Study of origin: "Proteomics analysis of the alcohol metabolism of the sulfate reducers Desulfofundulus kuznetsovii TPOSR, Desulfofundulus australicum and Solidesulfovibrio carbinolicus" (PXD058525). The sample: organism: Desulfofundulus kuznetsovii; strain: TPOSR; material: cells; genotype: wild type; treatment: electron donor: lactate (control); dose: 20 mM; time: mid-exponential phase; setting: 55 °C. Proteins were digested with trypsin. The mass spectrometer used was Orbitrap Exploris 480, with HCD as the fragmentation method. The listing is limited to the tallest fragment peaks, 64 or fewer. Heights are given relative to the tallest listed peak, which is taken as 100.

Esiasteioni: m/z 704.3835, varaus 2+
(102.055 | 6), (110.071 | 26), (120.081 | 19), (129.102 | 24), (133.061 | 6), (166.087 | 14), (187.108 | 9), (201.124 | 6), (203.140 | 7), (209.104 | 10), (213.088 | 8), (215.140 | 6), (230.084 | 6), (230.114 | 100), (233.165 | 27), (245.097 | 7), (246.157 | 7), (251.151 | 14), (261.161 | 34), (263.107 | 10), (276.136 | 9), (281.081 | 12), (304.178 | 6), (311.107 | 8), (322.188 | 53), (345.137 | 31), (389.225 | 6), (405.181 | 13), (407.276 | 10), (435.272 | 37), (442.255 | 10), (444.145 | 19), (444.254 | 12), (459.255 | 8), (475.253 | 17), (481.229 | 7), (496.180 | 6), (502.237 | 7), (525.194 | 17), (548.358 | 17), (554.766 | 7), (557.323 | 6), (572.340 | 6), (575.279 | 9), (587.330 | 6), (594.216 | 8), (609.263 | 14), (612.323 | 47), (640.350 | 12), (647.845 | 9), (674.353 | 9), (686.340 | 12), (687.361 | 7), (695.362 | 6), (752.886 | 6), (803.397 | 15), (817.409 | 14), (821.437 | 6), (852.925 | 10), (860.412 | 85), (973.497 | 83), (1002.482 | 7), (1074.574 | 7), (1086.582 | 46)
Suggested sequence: LAHLIGEVAEEAR
Confidence in the match: very high
Next best: none
Modified residues: none
Calculated monoisotopic mass: 1406.7518 Da
Mass error: +0.5 ppm
Share of listed intensity explained: 45%
Bond coverage: 9 of 12
Neutral mass: 1406.752 Da
Peptide ends: one end was not made by the enzyme
Order not fixed by the main ion series: A9-E11, A12-R13
Fragment annotation: 246.16 (y2); 575.28 (y5); 674.35 (y6); 803.40 (y7); 860.41 (y8); 973.50 (y9); 1086.58 (y10); 612.32 (y11++); 647.85 (y12++); 322.19 (b3); 435.27 (b4); 548.36 (b5); 304.18 (b3-H2O); 407.28 (a4); 209.10 (int(AH)); 251.15 (int(HL)); 102.06 (imm(E)); 110.07 (imm(H))